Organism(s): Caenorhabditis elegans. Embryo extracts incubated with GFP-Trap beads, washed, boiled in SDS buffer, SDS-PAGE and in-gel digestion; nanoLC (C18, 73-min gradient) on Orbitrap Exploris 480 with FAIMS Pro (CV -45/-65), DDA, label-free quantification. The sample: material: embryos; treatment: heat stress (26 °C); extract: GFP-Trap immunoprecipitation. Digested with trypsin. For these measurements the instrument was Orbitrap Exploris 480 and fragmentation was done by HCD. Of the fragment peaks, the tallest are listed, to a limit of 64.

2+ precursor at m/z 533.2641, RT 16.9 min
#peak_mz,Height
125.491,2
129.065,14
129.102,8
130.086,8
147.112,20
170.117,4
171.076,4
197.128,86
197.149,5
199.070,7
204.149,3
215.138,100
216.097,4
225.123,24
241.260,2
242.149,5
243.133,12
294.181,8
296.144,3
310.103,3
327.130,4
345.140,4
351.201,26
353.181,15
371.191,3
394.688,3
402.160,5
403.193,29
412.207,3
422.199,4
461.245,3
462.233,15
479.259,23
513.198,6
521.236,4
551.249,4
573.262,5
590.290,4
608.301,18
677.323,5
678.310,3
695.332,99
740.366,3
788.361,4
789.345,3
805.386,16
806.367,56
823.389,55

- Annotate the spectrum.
  129.102: y1-H2O, 130.086: y1-NH3, 147.112: y1, 215.138: a2, 216.097: int QS, 225.123: b2-H2O, 242.149: int IQ, 243.133: b2, 294.181: y2, 296.144: y5-NH3^2, 327.130: int QSE-H2O, 345.140: int QSE, 351.201: y3, 353.181: b3-H2O, 371.191: b3, 402.160: int SEQG, 403.193: y7-H2O^2, 461.245: y4-H2O, 462.233: y4-NH3, 479.259: y4, 590.290: y5-H2O, 608.301: y5, 677.323: y6-H2O, 678.310: y6-NH3, 695.332: y6, 805.386: y7-H2O, 806.367: y7-NH3, 823.389: y7

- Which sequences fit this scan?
  EIQSEQGFK
P(correct): 99%